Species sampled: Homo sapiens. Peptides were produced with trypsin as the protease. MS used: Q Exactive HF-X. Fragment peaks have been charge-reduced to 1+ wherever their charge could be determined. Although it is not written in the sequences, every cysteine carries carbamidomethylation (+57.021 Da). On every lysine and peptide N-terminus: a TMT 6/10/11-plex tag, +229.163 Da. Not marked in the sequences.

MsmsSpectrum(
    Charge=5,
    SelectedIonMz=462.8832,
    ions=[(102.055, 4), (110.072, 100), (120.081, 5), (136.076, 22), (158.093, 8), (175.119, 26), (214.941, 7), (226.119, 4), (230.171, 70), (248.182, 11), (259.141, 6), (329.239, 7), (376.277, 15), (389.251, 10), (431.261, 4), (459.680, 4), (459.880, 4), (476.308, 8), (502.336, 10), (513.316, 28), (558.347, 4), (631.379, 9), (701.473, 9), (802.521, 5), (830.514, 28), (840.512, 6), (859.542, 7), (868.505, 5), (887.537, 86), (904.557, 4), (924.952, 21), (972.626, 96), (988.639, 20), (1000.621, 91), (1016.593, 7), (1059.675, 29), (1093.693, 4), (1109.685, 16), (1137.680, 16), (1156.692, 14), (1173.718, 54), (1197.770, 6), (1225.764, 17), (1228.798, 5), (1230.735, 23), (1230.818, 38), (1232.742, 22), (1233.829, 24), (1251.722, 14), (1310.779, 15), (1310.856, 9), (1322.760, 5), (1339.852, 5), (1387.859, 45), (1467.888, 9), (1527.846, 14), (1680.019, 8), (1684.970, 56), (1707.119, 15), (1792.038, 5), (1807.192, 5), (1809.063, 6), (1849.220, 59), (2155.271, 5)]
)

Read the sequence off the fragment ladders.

The precursor, m/z 462.8832 with charge state 5+, has neutral mass 2309.380 Da.

y series, read from the C-terminus, beginning at water plus a proton (19.018):
y1 175.119: +156.101 = R
y3 389.251: +214.132 = maybe L/I + T; order not shown
y4 502.336: +113.085 = L/I
y5 631.379: +129.043 = E
y6 988.639: +357.260 = K(+229.16)
y7 1059.675: +71.036 = A
y8 1173.718: +114.043 = N
y9 1310.779: +137.061 = H
Last y -> MH+ (whole peptide): 999.61 = a gap that this step does not resolve

b series from the N-terminal end, starting value H+ (1.007):
b2 701.473: +700.466 = maybe K(+229.16) + N, after taking off the terminal +229.16; order not shown
b3 830.514: +129.041 = E
b4 887.537: +57.023 = G
b5 1000.621: +113.084 = L/I
b6 1137.680: +137.059 = H
b7 1251.722: +114.042 = N
b8 1322.760: +71.038 = A
b9 1680.019: +357.259 = K(+229.16)
b10 1809.063: +129.044 = E

Putting the steps together: [700.466]EGLHNAKEL[214.132]R. This is not a full sequence. L = Leu or Ile.

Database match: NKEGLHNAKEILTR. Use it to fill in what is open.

The gap of 700.466 is (tmt)-NK(tmt), calculated 700.464.
The gap of 214.132 is LT, calculated 214.132.
Peptide mass: 2309.379 Da (calculated).

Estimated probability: 0.99
Identified fragments: {"102.055": "Imm-E", "110.072": "Imm-H", "158.093": "y1-17", "175.119": "y1", "230.171": "whole tag", "259.141": "y2-17", "389.251": "y3", "502.336": "y4", "558.347": "AKE internal", "631.379": "y5", "701.473": "b2", "802.521": "a3", "830.514": "b3", "840.512": "b9^2+", "859.542": "a4", "887.537": "b4", "972.626": "a5", "988.639": "y6", "1000.621": "b5", "1059.675": "y7", "1109.685": "a6", "1137.680": "b6", "1156.692": "y8-17", "1173.718": "y8", "1251.722": "b7", "1310.779": "y9", "1322.760": "b8", "1680.019": "b9", "1792.038": "b10-17", "1809.063": "b10"}